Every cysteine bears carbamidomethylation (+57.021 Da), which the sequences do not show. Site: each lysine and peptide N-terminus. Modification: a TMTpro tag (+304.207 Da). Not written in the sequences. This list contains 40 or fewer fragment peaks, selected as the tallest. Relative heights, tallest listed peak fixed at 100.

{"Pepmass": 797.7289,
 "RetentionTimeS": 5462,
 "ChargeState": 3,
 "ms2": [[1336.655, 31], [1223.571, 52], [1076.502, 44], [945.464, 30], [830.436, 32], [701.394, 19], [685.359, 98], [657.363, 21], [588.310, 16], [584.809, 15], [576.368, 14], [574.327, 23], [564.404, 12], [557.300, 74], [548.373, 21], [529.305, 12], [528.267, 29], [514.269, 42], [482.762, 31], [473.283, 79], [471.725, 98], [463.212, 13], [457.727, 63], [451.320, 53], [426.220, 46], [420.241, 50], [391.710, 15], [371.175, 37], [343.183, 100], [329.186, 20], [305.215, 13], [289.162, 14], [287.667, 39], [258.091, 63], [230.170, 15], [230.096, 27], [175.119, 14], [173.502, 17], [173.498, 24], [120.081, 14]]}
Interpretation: DHQPCIIFMDEIDAIGGR
Confidence: 99%
Mods: only the fixed ones | Theoretical neutral mass: 2390.1683 Da | Precursor mass error: -1.5 ppm | Species: Rattus norvegicus | Neutral mass: 2390.165 Da
Annotated peaks:
- y1, 175.12
- y3, 289.16
- y5, 473.28
- y6, 588.31
- y7, 701.39
- y8, 830.44
- y9, 945.46
- y10, 1076.50
- y11, 1223.57
- y12, 1336.66
- b1, 420.24
- b2, 557.30
- b3, 685.36
- b3²⁺, 343.18
- b4²⁺, 391.71
- b5²⁺, 471.73
- b6²⁺, 528.27
- b7²⁺, 584.81
- b5-NH3²⁺, 463.21
- a2, 529.31
- a3, 657.36
- internal PC-CO, 230.10
- internal PC, 258.09
- internal PCI, 371.18
- Imm-F, 120.08
- intact tag, 305.22

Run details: The sample comes from Rattus norvegicus. Recorded for this sample: material: whole brain. Protease used: trypsin. Acquisition details: instrument Orbitrap Fusion, fragmentation HCD.